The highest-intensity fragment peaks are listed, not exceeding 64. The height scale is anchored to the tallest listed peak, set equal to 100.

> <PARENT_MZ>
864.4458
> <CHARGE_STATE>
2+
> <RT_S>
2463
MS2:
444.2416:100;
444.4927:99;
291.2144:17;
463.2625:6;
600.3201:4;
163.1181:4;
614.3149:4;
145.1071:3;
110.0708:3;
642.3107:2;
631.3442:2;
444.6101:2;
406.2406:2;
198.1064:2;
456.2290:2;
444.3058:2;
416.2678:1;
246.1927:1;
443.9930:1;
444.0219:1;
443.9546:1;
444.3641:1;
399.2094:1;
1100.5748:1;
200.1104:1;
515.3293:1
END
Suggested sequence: [iTRAQ4plex]-RDGWPAMGIHGDK[iTRAQ4plex], probability 0.90
PTMs: an iTRAQ 4-plex tag on the N-terminus and an iTRAQ 4-plex tag on K13; Formula: C70[13C]6H118N22[15N]2O20S; Monoisotopic mass: 1726.8817 Da; Intensity explained: 15%; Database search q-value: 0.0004; Protein match: Probable ATP-dependent RNA helicase DDX5 (DDX5, P17844); Position in protein: 363-375; Neutral mass: 1726.877 Da
Peak annotations: 291.2144 [y1] | 406.2406 [y2] | 463.2625 [y3] | 600.3201 [y4] | 399.2094 [b2-NH3] | 456.2290 [b3-NH3] | 642.3107 [b4-NH3] | 110.0708 [immonium H] | 145.1071 [cleaved tag]

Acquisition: Organism(s): Homo sapiens. Conditions of this sample: strain: HCT116; material: cells; health: colorectal cancer; itraq mix: metastatic clone (116, 117) vs non-metastatic parent clone (114, 115). Digestion: trypsin. Instrument: LTQ Orbitrap Velos.